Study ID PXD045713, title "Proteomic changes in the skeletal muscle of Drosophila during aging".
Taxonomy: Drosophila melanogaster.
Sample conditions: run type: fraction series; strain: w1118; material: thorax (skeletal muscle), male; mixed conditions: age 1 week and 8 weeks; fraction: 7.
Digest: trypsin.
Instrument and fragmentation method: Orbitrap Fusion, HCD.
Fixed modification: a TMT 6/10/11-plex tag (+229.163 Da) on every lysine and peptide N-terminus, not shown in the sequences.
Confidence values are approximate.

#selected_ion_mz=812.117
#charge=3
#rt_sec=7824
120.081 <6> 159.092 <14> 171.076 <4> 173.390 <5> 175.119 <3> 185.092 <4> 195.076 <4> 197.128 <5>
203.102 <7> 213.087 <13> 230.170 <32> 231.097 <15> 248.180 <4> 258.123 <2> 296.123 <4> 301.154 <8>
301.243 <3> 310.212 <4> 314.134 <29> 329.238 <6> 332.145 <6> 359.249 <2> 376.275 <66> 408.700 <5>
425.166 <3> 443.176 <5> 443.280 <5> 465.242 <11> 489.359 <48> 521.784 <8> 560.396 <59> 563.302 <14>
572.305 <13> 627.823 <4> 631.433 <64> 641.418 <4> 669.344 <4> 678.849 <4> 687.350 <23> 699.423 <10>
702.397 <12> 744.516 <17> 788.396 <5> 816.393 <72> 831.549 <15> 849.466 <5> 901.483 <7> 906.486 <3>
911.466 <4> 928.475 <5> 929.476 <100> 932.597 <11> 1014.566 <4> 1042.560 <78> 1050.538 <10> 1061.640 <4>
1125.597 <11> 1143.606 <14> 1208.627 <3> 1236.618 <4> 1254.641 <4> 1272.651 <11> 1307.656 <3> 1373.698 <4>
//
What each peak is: int(TE-CO) 203.102; int(TE-H2O) 213.087; tag ion 230.170; int(TE) 231.097; a1 301.243; int(TET-H2O) 314.134; b1 329.238; int(TET) 332.145; y1-NH3 359.249; y1 376.275; b2 443.280; y2 489.359; y3 560.396; y4 631.433; b4-H2O 669.344; b4 687.350; y5 744.516; a5 788.396; b5 816.393; y6 831.549; a6 901.483; b6-H2O 911.466; b6 929.476; y7 932.597; a7 1014.566; b7 1042.560; y8 1061.640; b8-H2O 1125.597; b8 1143.606; b9-H2O 1254.641; b9 1272.651; b10 1373.698
Best hit: VNEDELITETETSLAALK, 99%
Modifications: only the fixed ones | Chemical formula: C100[13C]8H182N22[15N]2O38 | Monoisotopic mass: 2433.3256 Da | Matched intensity: 79% | From protein: SRR1-like protein (CG7988, Q9VEB5) | Precursor neutral mass: 2433.329 Da | Order not fixed by the main ion series: E3-D4